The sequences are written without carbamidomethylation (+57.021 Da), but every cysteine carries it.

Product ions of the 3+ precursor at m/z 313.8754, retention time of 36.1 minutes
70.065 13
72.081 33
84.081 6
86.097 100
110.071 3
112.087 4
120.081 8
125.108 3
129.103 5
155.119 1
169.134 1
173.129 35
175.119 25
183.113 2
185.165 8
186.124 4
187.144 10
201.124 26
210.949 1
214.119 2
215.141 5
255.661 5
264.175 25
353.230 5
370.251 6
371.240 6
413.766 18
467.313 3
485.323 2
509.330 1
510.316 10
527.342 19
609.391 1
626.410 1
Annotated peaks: y(1) +R (175.119), y(4) +PVR (527.342), y(4)++ (264.175), y(5) +V (626.410), y(6)++ +L (370.251), y(7)++ +S (413.766), b(2) +LS (201.124), b(6) (609.391), y(4)-H2O (509.330), y(4)-NH3 (510.316), y(4)-NH3++ (255.661), b(2)-H2O (183.113), a(2) (173.129), int PVR (353.230), P immonium (70.065), V immonium (72.081), L/I immonium (86.097), R-NH3 immonium (112.087)
Candidate sequences:
1. LSLVPVRR (medium)
2. LSIVPVRR (very low)
The sequence fits with Ile and with Leu.
Neutral mass: 938.604 Da

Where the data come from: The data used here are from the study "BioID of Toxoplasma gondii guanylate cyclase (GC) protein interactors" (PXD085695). The biological source of the sample is Toxoplasma gondii RH. Recorded for this sample: strain: RH; material: tachyzoites (purified from human foreskin fibroblasts); treatment: biotin 160 µM; time: 18 h; medium: D10 medium on human foreskin fibroblasts; extract: streptavidin pull-down of biotinylated proteins, on-bead trypsin digest. Digest: trypsin. Data acquired on Q Exactive.